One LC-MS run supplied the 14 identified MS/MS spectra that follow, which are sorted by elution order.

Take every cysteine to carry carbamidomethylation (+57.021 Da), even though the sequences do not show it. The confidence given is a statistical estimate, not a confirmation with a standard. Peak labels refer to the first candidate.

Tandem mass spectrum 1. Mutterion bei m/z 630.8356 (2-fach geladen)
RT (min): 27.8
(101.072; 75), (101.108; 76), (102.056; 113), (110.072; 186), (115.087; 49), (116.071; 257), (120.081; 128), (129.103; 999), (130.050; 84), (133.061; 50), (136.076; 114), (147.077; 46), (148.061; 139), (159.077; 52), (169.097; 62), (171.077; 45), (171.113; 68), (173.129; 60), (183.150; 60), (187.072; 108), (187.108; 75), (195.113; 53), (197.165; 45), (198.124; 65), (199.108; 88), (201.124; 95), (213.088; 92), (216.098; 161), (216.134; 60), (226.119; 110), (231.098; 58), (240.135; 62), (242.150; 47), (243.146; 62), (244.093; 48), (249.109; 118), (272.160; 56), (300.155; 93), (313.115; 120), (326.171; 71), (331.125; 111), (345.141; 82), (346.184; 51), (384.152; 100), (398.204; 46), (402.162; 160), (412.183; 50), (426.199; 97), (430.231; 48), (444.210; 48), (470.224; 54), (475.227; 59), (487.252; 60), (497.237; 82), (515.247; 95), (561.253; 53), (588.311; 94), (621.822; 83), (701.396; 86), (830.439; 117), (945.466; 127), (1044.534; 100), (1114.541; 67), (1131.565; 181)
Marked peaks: 133.061 y1; 346.184 y3; 475.227 y4; 588.311 y5; 701.396 y6; 830.439 y7; 945.466 y8; 1044.534 y9; 1131.565 y10; 216.134 b2; 430.231 b4; 1114.541 y10-NH3; 198.124 b2-H2O; 199.108 b2-NH3; 101.108 a1; 621.822 prec-NH3++; 102.056 imm E
Rank 1: KSVDELIERGN with an M+1 precursor
Confidence: 0.99
Mods: none
Theoretical neutral mass: 1258.6517 Da
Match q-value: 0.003
Measured neutral mass: 1259.657 Da (M+1 peak)

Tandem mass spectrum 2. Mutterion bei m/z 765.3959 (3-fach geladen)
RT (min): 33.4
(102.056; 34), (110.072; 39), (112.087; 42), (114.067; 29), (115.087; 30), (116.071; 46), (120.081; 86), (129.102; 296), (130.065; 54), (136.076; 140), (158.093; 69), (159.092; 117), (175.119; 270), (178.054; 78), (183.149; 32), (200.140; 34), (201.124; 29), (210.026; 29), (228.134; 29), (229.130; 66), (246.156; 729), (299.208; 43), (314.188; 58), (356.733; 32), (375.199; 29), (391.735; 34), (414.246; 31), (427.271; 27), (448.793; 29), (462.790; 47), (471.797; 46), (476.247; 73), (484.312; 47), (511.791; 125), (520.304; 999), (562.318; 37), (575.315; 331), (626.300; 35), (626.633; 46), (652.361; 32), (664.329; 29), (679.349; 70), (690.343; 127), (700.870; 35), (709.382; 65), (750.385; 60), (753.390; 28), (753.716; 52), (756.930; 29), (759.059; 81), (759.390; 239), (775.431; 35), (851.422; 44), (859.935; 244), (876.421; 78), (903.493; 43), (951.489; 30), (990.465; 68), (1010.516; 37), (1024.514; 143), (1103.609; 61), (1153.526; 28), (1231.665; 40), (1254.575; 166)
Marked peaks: 175.119 y1; 246.156 y2; 375.199 y3; 476.247 y4; 575.315 y5; 690.343 y6; 876.421 y7; 990.465 y8; 1153.526 y9; 1254.575 y10; 679.349 y17+++; 414.246 b3; 314.188 b5++; 427.271 b7++; 462.790 b8++; 520.304 b9++; 652.361 b11++; 709.382 b12++; 859.935 b14++; 1024.514 b17++; 158.093 y1-NH3; 229.130 y2-NH3; 511.791 b9-NH3++; 562.318 b10-NH3++; 700.870 b12-NH3++; 851.422 b14-NH3++; 759.059 prec-H2O+++; 759.390 prec-NH3+++; 201.124 VT internal; 102.056 imm E; 112.087 imm R-NH3; 136.076 imm Y; 159.092 imm W
Rank 1: KERGRILADTYNWDVTEAR with an M+1 precursor
Confidence: 0.99
Mods: none
Theoretical neutral mass: 2292.1611 Da
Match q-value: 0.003
Measured neutral mass: 2293.166 Da (M+1 peak)

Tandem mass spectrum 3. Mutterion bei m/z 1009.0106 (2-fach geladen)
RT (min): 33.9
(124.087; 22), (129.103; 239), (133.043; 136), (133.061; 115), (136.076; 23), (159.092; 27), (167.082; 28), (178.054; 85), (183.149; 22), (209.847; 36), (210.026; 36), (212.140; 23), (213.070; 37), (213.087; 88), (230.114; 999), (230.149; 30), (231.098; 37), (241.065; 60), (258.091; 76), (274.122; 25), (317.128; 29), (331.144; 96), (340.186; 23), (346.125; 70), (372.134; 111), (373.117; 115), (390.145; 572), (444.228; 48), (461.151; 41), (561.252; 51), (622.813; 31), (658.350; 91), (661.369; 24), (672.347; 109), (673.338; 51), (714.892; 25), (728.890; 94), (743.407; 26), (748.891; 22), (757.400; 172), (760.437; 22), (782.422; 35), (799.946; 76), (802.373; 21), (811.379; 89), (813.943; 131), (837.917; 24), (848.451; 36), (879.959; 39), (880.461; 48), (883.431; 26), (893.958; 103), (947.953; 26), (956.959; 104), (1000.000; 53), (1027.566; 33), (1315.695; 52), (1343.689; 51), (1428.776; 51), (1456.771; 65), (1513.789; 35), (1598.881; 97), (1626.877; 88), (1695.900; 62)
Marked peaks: 133.061 y1; 230.114 y2; 390.145 y3; 673.338 y6; 230.149 b2; 1027.566 b11; 622.813 b13++; 1343.689 b14; 672.347 b14++; 1456.771 b15; 728.890 b15++; 1513.789 b16; 757.400 b16++; 1626.877 b17; 813.943 b17++; 893.958 b18++; 213.087 y2-NH3; 372.134 y3-H2O; 373.117 y3-NH3; 212.140 b2-H2O; 748.891 b16-NH3++; 1315.695 a14; 1428.776 a15; 1598.881 a17; 1000.000 prec-NH3++; 258.091 CP internal; 274.122 IC internal; 317.128 CGV internal; 331.144 GIC internal; 444.228 IGIC internal; 133.043 imm C(cam)
Rank 1: KTTGNAGGRLACGVIGICPN with an M+1 precursor
Confidence: 0.90
Mods: only the fixed ones
Theoretical neutral mass: 2015.0041 Da
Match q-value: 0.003
Measured neutral mass: 2016.007 Da (M+1 peak)

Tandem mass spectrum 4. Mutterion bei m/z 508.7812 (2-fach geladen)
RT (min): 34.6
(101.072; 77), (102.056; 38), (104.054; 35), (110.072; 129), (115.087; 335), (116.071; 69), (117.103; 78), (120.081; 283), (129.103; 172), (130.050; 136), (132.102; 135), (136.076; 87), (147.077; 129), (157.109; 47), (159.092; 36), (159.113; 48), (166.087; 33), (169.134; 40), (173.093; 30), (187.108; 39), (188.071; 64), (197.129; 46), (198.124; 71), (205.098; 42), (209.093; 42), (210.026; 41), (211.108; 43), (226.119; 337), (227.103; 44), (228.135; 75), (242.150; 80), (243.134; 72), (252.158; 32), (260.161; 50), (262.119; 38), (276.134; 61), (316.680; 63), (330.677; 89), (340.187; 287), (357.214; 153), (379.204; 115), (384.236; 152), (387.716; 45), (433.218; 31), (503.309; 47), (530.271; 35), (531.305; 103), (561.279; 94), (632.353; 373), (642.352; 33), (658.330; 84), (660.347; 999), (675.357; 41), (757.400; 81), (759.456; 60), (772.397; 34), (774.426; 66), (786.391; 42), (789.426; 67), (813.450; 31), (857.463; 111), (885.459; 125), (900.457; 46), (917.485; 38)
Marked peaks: 132.102 y1; 260.161 y2; 357.214 y3; 789.426 y6; 917.485 y7; 228.135 b2; 384.236 b3; 531.305 b4; 660.347 b5; 330.677 b5++; 757.400 b6; 379.204 b6++; 885.459 b7; 242.150 y2-H2O; 243.134 y2-NH3; 340.187 y3-NH3; 772.397 y6-NH3; 900.457 y7-NH3; 211.108 b2-NH3; 503.309 a4; 632.353 a5; 857.463 a7; 198.124 PQ-CO internal; 209.093 EP-H2O internal; 226.119 PQ internal; 227.103 EP internal; 433.218 RFE internal; 530.271 RFEP internal; 561.279 QRFE internal; 101.072 imm Q; 102.056 imm E; 120.081 imm F
Rank 1: VQRFEPQL
Confidence: 0.99
Mods: none
Theoretical neutral mass: 1015.5451 Da
Precursor mass error: +2.7 ppm
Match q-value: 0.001
Measured neutral mass: 1015.548 Da

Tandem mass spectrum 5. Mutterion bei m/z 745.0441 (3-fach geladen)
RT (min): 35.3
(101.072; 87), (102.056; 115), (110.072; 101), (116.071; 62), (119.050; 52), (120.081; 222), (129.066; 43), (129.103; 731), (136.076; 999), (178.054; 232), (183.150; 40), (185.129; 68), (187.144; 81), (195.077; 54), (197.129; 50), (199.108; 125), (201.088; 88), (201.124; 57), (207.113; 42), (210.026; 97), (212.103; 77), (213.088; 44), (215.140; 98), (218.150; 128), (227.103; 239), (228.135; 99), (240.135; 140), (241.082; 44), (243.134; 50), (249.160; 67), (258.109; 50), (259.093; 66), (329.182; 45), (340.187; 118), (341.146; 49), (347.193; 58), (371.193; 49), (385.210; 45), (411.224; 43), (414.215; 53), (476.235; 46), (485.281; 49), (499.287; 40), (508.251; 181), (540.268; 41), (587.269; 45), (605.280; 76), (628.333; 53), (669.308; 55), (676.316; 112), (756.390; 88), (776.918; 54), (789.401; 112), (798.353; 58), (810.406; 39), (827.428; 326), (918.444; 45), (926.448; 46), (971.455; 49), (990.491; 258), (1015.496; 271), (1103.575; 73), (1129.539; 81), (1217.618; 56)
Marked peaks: 218.150 y2; 347.193 y3; 476.235 y4; 605.280 y5; 676.316 y6; 789.401 y7; 918.444 y8; 1015.496 y9; 508.251 y9++; 1129.539 y10; 499.287 b4; 628.333 b5; 756.390 b6; 827.428 b7; 414.215 b7++; 990.491 b8; 1103.575 b9; 1217.618 b10; 201.124 y2-NH3; 329.182 y3-H2O; 587.269 y5-H2O; 240.135 b2-NH3; 810.406 b7-NH3; 185.129 LA internal; 199.108 PE-CO internal; 201.088 AE internal; 212.103 NP internal; 215.140 LE-CO internal; 227.103 PE internal; 228.135 IN internal; 241.082 EE-H2O internal; 243.134 LE internal; 258.109 EQ internal; 259.093 EE internal; 340.187 PEL internal; 341.146 NPE internal; 371.193 QLE internal; 411.224 PELA internal; 540.268 PELAE internal; 669.308 PELAEE internal; 101.072 imm Q; 102.056 imm E; 136.076 imm Y
Rank 1: KQLEEQAYINPELAEEEKA with an M+1 precursor
Confidence: 0.99
Mods: none
Theoretical neutral mass: 2231.0958 Da
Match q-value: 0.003
Measured neutral mass: 2232.110 Da (M+1 peak)

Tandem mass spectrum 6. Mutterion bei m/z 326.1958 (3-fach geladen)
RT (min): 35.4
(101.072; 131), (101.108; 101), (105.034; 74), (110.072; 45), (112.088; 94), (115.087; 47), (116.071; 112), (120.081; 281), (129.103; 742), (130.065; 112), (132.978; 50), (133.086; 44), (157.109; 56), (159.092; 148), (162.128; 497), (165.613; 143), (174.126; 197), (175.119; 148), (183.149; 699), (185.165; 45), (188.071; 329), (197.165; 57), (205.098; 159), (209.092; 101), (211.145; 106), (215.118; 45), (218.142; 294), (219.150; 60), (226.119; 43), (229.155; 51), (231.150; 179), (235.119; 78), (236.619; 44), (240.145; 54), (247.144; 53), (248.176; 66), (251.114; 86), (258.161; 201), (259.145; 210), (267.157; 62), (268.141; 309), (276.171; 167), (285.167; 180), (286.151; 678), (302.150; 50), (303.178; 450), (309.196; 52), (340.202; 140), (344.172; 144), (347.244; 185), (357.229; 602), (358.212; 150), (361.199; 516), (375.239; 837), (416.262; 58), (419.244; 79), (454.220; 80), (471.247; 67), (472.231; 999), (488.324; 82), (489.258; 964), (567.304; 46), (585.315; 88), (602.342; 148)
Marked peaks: 205.098 y1; 361.199 y2; 489.258 y3; 602.342 y4; 276.171 b2; 375.239 b3; 488.324 b4; 344.172 y2-NH3; 471.247 y3-H2O; 472.231 y3-NH3; 236.619 y3-NH3++; 585.315 y4-NH3; 258.161 b2-H2O; 259.145 b2-NH3; 357.229 b3-H2O; 358.212 b3-NH3; 101.108 a1; 248.176 a2; 347.244 a3; 219.150 FV-CO internal; 247.144 FV internal; 285.167 QR internal; 101.072 imm Q; 112.088 imm R-NH3; 120.081 imm F; 159.092 imm W
Rank 1: KFVLQRW
Confidence: 0.99
Mods: none
Theoretical neutral mass: 975.5654 Da
Precursor mass error: +0.2 ppm
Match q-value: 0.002
Measured neutral mass: 975.566 Da

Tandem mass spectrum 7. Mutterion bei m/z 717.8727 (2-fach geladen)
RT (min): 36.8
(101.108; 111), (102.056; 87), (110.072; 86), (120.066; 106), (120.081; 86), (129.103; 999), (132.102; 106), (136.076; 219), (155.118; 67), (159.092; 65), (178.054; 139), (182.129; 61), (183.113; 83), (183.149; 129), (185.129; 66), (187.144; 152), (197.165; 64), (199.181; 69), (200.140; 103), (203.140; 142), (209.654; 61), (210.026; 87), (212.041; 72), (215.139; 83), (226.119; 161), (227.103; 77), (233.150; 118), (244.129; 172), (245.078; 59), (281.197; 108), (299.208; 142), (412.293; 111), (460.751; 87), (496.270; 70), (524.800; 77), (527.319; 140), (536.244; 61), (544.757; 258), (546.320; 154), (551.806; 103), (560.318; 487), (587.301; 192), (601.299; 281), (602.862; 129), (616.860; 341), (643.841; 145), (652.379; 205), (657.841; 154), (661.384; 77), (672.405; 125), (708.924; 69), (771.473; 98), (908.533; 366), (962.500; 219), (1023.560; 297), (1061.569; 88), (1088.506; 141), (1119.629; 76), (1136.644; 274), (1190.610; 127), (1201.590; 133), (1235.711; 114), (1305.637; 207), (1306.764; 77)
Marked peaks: 120.066 y1; 233.150 y2; 962.500 y8; 1061.569 y9; 1190.610 y10; 1305.637 y11; 244.129 b2; 1088.506 b9; 544.757 b9++; 1201.590 b10; 601.299 b10++; 657.841 b11++; 102.056 y1-H2O; 215.139 y2-H2O; 587.301 y10-NH3++; 226.119 b2-H2O; 227.103 b2-NH3; 536.244 b9-NH3++; 101.108 a1
Rank 1: KDEVAERMELLT with an M+1 precursor
Confidence: 0.99
Mods: none
Theoretical neutral mass: 1432.7232 Da
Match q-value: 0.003
Measured neutral mass: 1433.731 Da (M+1 peak)

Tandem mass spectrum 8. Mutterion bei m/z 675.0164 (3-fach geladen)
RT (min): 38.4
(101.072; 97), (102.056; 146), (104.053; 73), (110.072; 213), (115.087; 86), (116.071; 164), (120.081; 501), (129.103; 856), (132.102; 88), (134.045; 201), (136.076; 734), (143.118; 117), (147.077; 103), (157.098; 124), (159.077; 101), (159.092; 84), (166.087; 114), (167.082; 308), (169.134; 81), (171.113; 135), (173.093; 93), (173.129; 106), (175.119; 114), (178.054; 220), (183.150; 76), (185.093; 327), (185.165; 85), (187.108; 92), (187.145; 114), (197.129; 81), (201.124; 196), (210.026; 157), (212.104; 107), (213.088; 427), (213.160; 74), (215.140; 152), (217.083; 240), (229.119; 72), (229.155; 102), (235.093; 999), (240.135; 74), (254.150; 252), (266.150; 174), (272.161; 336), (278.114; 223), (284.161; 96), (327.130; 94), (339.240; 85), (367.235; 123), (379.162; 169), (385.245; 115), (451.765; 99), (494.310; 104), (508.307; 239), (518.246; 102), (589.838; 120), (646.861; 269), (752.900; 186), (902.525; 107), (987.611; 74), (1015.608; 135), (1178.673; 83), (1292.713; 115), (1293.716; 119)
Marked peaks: 134.045 y1; 235.093 y2; 518.246 y5; 902.525 b9; 451.765 b9++; 1015.608 b10; 508.307 b10++; 1178.673 b11; 589.838 b11++; 1292.713 b12; 646.861 b12++; 752.900 b14++; 217.083 y2-H2O; 240.135 b3-NH3; 987.611 a10; 266.150 PSV-H2O internal; 284.161 PSV internal; 327.130 NPD internal; 120.081 imm F; 136.076 imm Y; 1293.716 b12 iso1
Rank 1: KGARFVSVGIYNPDPSVTD with an M+1 precursor
Confidence: 0.90
Mods: none
Theoretical neutral mass: 2021.0218 Da
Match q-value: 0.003
Measured neutral mass: 2022.027 Da (M+1 peak)

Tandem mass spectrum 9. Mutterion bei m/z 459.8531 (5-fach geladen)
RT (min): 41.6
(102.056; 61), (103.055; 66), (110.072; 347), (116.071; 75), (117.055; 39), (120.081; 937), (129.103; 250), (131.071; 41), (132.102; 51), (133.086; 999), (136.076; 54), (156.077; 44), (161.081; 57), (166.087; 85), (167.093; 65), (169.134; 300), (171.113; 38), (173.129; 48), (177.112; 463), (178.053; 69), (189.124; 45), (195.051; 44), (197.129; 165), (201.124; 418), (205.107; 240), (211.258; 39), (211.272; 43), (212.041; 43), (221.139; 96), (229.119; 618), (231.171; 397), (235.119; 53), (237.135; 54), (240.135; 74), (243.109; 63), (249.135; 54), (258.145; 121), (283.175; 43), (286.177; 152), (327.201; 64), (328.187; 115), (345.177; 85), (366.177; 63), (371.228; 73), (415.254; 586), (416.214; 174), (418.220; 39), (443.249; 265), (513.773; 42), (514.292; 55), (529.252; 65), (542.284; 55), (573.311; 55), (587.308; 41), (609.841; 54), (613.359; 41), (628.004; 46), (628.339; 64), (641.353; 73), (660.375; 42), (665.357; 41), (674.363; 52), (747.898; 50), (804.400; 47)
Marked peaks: 189.124 y2; 286.177 y3; 258.145 b2; 345.177 b3; 416.214 b4; 529.252 b9++; 171.113 y2-H2O; 240.135 b2-H2O; 366.177 EVH internal; 542.284 PHIGH internal; 641.353 PHIGHV internal; 102.056 imm E; 110.072 imm H; 120.081 imm F
Rank 1: KESAFEVHEIVVPHIGHVPVA with an M+1 precursor
Confidence: 0.90
Mods: none
Theoretical neutral mass: 2293.2219 Da
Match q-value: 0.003
Measured neutral mass: 2294.229 Da (M+1 peak)

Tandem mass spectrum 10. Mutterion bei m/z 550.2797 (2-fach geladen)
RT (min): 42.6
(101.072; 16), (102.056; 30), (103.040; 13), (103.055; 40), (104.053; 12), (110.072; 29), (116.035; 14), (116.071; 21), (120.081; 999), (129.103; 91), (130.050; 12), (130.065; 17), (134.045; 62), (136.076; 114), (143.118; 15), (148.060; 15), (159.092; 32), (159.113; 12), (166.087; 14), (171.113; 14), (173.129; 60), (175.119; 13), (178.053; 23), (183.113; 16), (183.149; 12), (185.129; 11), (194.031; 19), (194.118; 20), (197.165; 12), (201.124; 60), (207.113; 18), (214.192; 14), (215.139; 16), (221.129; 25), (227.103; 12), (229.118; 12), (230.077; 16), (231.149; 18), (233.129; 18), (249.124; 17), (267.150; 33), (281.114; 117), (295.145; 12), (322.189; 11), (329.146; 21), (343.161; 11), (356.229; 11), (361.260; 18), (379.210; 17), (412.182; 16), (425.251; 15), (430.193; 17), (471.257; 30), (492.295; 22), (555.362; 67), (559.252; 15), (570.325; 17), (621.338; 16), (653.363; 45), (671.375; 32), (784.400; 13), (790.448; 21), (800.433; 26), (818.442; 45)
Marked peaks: 134.045 y1; 281.114 y2; 356.229 b3; 471.257 b4; 570.325 b5; 671.375 b6; 818.442 b7; 116.035 y1-H2O; 653.363 b6-H2O; 800.433 b7-H2O; 214.192 a2; 790.448 a7; 173.129 VT-CO internal; 183.113 VT-H2O internal; 201.124 VT internal; 221.129 TF-CO internal; 230.077 ND internal; 249.124 TF internal; 267.150 FF-CO internal; 295.145 FF internal; 329.146 NDV internal; 343.161 IND internal; 430.193 NDVT internal; 120.081 imm F
Rank 1: KINDVTFFD with an M+1 precursor
Confidence: 0.99
Mods: none
Theoretical neutral mass: 1097.5393 Da
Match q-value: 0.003
Measured neutral mass: 1098.545 Da (M+1 peak)

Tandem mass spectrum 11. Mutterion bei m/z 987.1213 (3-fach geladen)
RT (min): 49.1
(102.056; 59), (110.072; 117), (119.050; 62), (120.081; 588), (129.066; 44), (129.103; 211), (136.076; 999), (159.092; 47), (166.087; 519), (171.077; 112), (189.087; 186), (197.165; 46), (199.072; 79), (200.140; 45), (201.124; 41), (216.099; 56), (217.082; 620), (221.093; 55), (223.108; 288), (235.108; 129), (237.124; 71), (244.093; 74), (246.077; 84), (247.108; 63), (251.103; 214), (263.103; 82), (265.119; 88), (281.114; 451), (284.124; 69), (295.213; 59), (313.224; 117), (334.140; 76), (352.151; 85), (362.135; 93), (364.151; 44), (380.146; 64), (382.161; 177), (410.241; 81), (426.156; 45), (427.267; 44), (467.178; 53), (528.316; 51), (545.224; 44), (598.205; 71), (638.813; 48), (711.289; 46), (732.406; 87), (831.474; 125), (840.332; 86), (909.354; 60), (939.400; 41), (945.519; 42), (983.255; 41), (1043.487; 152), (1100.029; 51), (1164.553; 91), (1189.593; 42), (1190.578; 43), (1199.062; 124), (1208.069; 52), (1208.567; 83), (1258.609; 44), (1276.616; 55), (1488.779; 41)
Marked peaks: 166.087 y1; 281.114 y2; 382.161 y3; 545.224 y4; 200.140 b2; 313.224 b3; 427.267 b4; 528.316 b5; 732.406 b7; 831.474 b8; 945.519 b9; 1189.593 b11; 1276.616 b12; 638.813 b12++; 1488.779 b14; 1043.487 b20++; 1100.029 b21++; 1164.553 b22++; 1208.069 b23++; 263.103 y2-H2O; 364.151 y3-H2O; 295.213 b3-H2O; 410.241 b4-NH3; 1258.609 b12-H2O; 1199.062 b23-H2O++; 129.066 AG internal; 189.087 ES-CO internal; 199.072 ES-H2O internal; 201.124 SL internal; 216.099 NT internal; 217.082 ES internal; 223.108 SY-CO internal; 237.124 YT-CO internal; 244.093 NE internal; 247.108 YT-H2O internal; 251.103 SY internal; 265.119 YT internal; 334.140 SYT-H2O internal; 352.151 SYT internal; 362.135 ESY-H2O internal; 380.146 ESY internal; 426.156 GCHA internal; 467.178 SYTD internal; 102.056 imm E; 110.072 imm H; 120.081 imm F; 136.076 imm Y; 1208.567 b23++ iso1
Rank 1: KAINTGFVNEDSLVGCHAGDLESYTDF
Confidence: 0.99
Mods: only the fixed ones
Theoretical neutral mass: 2958.3342 Da
Precursor mass error: +2.7 ppm
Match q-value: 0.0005
Measured neutral mass: 2958.342 Da

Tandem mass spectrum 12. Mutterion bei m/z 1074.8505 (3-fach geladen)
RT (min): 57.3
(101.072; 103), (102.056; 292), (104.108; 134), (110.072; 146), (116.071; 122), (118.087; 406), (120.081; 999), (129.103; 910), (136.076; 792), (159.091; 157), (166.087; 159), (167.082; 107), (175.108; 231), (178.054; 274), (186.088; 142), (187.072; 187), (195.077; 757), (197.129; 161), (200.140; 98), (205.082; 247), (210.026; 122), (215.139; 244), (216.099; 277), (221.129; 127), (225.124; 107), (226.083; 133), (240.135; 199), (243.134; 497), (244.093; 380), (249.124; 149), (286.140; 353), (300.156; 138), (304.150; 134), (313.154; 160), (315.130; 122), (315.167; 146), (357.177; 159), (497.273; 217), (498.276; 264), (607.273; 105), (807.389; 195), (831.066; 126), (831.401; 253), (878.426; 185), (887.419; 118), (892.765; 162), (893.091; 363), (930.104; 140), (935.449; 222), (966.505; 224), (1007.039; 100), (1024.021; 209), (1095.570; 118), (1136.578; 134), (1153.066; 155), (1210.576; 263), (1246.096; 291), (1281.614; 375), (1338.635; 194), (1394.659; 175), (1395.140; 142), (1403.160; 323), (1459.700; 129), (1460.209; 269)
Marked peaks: 118.087 y1; 175.108 y2; 304.150 y3; 200.140 b2; 315.167 b3; 607.273 b5; 935.449 b8; 966.505 b16++; 1024.021 b17++; 1153.066 b19++; 1210.576 b20++; 1246.096 b21++; 1281.614 b22++; 1338.635 b23++; 1403.160 b24++; 1459.700 b25++; 286.140 y3-H2O; 300.156 LEG internal; 315.130 ANE internal; 357.177 NEL internal; 101.072 imm Q; 102.056 imm E; 136.076 imm Y; 1460.209 b25++ iso1
Rank 1: KADYESQIKELEDRLLDEEDAANELEGV with an M+1 precursor
Confidence: 0.99
Mods: none
Theoretical neutral mass: 3220.5259 Da
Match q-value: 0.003
Measured neutral mass: 3221.530 Da (M+1 peak)

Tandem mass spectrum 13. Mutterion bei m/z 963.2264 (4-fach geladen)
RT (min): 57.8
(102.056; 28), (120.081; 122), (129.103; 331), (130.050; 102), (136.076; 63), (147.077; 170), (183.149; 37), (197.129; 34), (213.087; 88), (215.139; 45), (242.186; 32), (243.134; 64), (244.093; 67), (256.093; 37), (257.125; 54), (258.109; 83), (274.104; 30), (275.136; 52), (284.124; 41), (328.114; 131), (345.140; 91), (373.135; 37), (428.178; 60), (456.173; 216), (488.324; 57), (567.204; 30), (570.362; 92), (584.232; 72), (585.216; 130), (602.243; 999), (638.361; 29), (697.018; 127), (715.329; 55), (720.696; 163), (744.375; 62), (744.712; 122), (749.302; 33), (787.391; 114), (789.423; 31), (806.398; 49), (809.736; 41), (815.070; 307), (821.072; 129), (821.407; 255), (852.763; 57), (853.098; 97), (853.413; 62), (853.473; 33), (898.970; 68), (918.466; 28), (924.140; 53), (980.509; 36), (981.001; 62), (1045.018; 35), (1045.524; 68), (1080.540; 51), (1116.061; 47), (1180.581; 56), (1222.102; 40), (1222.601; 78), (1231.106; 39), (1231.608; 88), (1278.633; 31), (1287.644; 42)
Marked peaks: 147.077 y1; 275.136 y2; 602.243 y5; 715.329 y6; 242.186 b2; 570.362 b6; 853.473 b9; 898.970 b17++; 980.509 b18++; 1045.018 b19++; 697.018 b19+++; 1080.540 b20++; 720.696 b20+++; 1116.061 b21++; 744.375 b21+++; 1180.581 b22++; 787.391 b22+++; 1231.106 b23++; 821.072 b23+++; 1287.644 b24++; 130.050 y1-NH3; 257.125 y2-H2O; 258.109 y2-NH3; 373.135 y3-NH3; 584.232 y5-H2O; 585.216 y5-NH3; 1222.102 b23-H2O++; 1222.601 b23-NH3++; 1278.633 b24-H2O++; 197.129 VP internal; 213.087 PD internal; 215.139 TL internal; 244.093 DQ internal; 256.093 GES-H2O internal; 274.104 GES internal; 284.124 PAD internal; 328.114 PDD internal; 345.140 AGES internal; 456.173 PDDQ internal; 102.056 imm E; 136.076 imm Y; 744.712 b21+++ iso1; 821.407 b23+++ iso1; 1045.524 b19++ iso1; 1231.608 b23++ iso1
Rank 1: KLAASVPADYRASHDTLYEAAETLLTAGESIPDDQQ with an M+3 precursor
Confidence: 0.90
Mods: none
Theoretical neutral mass: 3845.8596 Da
Measured neutral mass: 3848.876 Da (M+3 peak)

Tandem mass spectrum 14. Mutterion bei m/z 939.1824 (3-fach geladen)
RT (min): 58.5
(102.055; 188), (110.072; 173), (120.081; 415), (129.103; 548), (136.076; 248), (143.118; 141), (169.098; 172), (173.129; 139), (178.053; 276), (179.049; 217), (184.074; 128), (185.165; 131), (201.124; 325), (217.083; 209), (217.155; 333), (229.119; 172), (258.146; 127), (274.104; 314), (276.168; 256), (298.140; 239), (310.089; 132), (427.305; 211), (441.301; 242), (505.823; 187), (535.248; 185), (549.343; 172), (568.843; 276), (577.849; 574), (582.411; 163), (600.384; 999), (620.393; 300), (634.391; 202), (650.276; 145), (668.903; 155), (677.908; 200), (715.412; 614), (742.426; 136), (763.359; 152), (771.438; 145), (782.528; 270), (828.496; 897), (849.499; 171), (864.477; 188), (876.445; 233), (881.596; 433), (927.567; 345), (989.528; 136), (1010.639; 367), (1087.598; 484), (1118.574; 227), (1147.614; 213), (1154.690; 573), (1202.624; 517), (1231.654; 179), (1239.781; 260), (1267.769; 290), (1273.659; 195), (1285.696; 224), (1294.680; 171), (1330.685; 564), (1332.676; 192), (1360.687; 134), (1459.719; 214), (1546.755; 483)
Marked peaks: 217.155 y2; 600.384 y6; 715.412 y7; 828.496 y8; 927.567 y9; 1087.598 y10; 1202.624 y11; 1273.659 y12; 1330.685 y13; 1459.719 y14; 1546.755 y15; 582.411 b5; 782.528 b7; 881.596 b8; 441.301 b8++; 1010.639 b9; 505.823 b9++; 549.343 b10++; 1154.690 b11; 577.849 b11++; 1267.769 b12; 634.391 b12++; 677.908 b13++; 742.426 b14++; 568.843 b11-H2O++; 668.903 b13-H2O++; 1239.781 a12; 173.129 LS-CO internal; 201.124 LS internal; 217.083 ES internal; 229.119 VE internal; 258.146 SGI internal; 274.104 ESG internal; 102.055 imm E
Rank 1: KARILSLVESGISEGADCVLDGRGLVV with an M+2 precursor
Confidence: 0.99
Mods: only the fixed ones
Theoretical neutral mass: 2812.5117 Da
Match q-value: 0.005
Measured neutral mass: 2814.525 Da (M+2 peak)

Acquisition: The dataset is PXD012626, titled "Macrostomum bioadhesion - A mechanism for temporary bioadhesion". Derived from Macrostomum lignano. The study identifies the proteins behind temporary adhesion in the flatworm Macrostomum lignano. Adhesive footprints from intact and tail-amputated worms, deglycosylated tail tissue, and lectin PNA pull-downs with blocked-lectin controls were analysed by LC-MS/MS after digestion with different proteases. Sample conditions: strain: DV1; material: tail tissue; extract: deglycosylated. Enzyme: Lys-N. The peptide ions were fragmented by HCD; the mass spectrometer was Q Exactive.